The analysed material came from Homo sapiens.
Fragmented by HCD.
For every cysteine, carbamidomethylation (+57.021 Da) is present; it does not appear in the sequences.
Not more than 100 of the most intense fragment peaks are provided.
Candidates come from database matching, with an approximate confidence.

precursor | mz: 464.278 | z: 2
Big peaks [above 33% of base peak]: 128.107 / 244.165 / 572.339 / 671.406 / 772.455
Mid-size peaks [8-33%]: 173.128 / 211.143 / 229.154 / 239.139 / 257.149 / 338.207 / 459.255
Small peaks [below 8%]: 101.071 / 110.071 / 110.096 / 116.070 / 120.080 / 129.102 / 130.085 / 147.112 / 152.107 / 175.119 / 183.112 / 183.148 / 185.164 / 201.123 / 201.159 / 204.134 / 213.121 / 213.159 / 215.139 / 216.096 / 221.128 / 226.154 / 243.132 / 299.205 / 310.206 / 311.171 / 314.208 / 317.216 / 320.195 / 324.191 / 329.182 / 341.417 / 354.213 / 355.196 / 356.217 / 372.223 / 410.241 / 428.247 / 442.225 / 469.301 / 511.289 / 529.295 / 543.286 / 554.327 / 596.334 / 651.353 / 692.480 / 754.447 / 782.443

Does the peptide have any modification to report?
Yes, the peptide bears acetylation on the N-terminus.

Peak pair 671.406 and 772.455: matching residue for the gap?
Here the gap is 101.049, a match for threonine (T) with its residue mass of 101.048.

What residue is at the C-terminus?
Lysine, i.e. K.

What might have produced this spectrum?
[Acetyl]-LTVLSQPK - 99%

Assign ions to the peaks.
ion	m/z
a1	128.107
y6	671.406
y5	572.339
y7	772.455
y2	244.165
b2-H2O	239.139
a2	229.154
y4	459.255
b2	257.149
internal-TV-CO	173.128
b3-H2O	338.207
internal-VL	213.159
y4-H2O²⁺	221.128
y3-NH3	355.196
internal-TV	201.123
y2-H2O	226.154
y1-H2O	129.102
y3	372.223
y1	147.112
internal-VL-CO	185.164
y3-H2O	354.213
y7-H2O	754.447
internal-LSQ	329.182
internal-SQ	216.096
b3	356.217
internal-VLSQ	428.247
internal-LSQ-H2O	311.171
internal-TVL	314.208
immonium Q	101.071
y4-NH3	442.225
y1-NH3	130.085
internal-TV-H2O	183.112
b4	469.301
y5-H2O	554.327

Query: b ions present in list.
b2, b3 and b4.